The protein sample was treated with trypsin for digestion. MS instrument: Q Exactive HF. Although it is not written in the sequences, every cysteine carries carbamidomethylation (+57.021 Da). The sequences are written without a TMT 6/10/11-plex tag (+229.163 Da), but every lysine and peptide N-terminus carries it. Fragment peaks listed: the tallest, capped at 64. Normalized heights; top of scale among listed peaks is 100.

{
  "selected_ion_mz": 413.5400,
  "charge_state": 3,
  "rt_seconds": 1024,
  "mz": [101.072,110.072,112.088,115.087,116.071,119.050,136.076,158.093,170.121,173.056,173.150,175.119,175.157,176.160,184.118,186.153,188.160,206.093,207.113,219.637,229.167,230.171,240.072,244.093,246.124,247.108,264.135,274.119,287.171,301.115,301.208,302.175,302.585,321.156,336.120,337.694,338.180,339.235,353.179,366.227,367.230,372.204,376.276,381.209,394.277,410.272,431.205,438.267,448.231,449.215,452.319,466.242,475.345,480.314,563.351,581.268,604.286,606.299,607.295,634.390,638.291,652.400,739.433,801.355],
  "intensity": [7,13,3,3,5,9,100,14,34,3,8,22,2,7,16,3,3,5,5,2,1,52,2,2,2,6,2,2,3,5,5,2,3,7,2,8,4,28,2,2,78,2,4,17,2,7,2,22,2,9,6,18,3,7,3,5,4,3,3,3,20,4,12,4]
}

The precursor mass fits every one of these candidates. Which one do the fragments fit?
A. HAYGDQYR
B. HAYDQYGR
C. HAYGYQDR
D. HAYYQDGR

Option A: HAYGDQYR. The counts of b and y ions that match are 10 for A, 7 for B, 8 for C and 7 for D.

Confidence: fairly confident
Peak assignments: imm(Q) at 101.07, imm(H) at 110.07, imm(R-17) at 112.09, imm(Y) at 136.08, y1-17 at 158.09, internal-GD at 173.06, y1 at 175.12, b1^2+ at 184.12, b2^2+ at 219.64, intact tag at 230.17, internal-DQ at 244.09, internal-GDQ at 301.12, y2-17 at 321.16, internal-YGD at 336.12, y2 at 338.18, a1 at 339.24, b1 at 367.23, a2 at 410.27, b2 at 438.27, y3-18 at 448.23, y3-17 at 449.22, y3 at 466.24, y4 at 581.27, y5 at 638.29, y6 at 801.36